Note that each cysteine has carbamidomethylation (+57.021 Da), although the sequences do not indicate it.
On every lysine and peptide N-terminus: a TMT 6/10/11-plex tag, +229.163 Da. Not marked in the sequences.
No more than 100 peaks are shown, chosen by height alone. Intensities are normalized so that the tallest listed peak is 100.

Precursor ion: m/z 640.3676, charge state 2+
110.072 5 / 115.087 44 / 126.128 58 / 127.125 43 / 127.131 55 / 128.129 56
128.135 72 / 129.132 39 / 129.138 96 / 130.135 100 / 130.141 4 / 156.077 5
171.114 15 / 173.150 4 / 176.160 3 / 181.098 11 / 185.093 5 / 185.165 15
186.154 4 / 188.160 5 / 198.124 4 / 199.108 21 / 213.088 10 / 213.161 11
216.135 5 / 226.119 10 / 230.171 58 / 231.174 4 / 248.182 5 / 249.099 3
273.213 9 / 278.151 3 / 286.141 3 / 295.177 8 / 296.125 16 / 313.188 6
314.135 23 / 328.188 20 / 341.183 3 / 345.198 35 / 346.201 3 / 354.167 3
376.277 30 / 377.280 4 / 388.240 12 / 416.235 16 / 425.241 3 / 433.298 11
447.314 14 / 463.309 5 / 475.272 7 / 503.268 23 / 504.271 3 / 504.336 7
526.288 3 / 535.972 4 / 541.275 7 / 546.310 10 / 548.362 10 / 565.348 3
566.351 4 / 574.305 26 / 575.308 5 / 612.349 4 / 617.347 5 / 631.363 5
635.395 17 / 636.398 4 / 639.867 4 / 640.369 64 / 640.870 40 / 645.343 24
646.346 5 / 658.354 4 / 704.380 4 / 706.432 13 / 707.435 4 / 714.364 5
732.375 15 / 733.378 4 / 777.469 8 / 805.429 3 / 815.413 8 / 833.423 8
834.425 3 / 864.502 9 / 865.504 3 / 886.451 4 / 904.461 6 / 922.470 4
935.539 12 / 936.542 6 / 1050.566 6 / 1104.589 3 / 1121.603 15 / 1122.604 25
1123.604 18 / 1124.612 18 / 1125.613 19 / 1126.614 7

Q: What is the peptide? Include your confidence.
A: N[Deamidated]ASAASTAK
Confidence: 0.99

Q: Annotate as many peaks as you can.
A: 376.277 (y1 +K); 447.314 (y2 +A); 548.362 (y3 +T); 635.395 (y4 +S); 706.432 (y5 +A); 777.469 (y6 +A); 864.502 (y7 +S); 935.539 (y8 +A); 345.198 (b1 +N[Deamidated]); 416.235 (b2 +A); 503.268 (b3 +S); 574.305 (b4 +A); 645.343 (b5 +A); 732.375 (b6 +S); 833.423 (b7 +T); 904.461 (b8 +A); 714.364 (b6-H2O); 815.413 (b7-H2O); 886.451 (b8-H2O); 388.240 (a2); 475.272 (a3); 546.310 (a4); 617.347 (a5); 704.380 (a6); 805.429 (a7); 631.363 (precursor-H2O++); 640.369 (precursor++); 230.171 (cleaved tag); 126.128 (reporter); 127.125 (reporter); 127.131 (reporter); 128.129 (reporter); 128.135 (reporter); 129.132 (reporter); 129.138 (reporter); 130.135 (reporter); 130.141 (reporter); 231.174 (cleaved tag isotope); 346.201 (b1 isotope); 377.280 (y1 isotope); 504.271 (b3 isotope); 575.308 (b4 isotope); 636.398 (y4 isotope); 640.870 (precursor++ isotope); 646.346 (b5 isotope); 707.435 (y5 isotope); 733.378 (b6 isotope); 834.425 (b7 isotope); 865.504 (y7 isotope); 936.542 (y8 isotope)

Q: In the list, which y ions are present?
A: y1, y2, y3, y4, y5, y6, y7 and y8.